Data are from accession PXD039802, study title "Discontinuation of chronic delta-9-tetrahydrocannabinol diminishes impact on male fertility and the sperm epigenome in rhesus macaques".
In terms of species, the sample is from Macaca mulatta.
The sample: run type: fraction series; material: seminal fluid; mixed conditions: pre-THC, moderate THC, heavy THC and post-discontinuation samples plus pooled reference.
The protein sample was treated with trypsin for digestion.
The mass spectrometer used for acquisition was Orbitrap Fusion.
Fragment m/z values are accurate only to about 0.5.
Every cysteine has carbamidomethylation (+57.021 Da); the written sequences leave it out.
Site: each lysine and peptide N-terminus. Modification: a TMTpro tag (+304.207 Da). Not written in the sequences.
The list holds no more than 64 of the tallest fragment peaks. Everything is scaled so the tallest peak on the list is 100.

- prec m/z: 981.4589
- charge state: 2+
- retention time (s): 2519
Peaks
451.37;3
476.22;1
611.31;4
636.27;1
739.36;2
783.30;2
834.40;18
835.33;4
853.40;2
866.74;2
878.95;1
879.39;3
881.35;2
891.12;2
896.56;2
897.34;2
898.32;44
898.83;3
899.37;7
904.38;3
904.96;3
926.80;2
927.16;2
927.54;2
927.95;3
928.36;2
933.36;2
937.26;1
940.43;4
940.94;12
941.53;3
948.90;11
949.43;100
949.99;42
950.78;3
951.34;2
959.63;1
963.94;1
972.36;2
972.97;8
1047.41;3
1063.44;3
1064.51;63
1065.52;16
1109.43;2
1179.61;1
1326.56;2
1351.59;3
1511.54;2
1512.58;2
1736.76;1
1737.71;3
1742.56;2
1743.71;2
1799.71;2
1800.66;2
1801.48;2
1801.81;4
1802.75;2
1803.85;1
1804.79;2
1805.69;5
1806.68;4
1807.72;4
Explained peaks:
451.37  y1
611.31  y2
739.36  y3
853.40  y4
1064.51  y6
898.32  b5
1109.43  b7
1351.59  b9
1511.54  b10
1047.41  y6-NH3
972.36  prec-H2O²⁺
1065.52  y6+i
1512.58  b10+i
Assignment: GNCM[+15.9949]DPNNQCK [very strong, 99%]
Modifications: oxidation on M4 | Calculated monoisotopic mass: 1960.9050 Da | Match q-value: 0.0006 | Source protein: Uncharacterized protein (LOC709999, A0A1D5R6E7) | Protein's organism: Macaca mulatta | Observed mass: 1960.903 Da | Residues the ladder does not order: G1-D5, P6-N7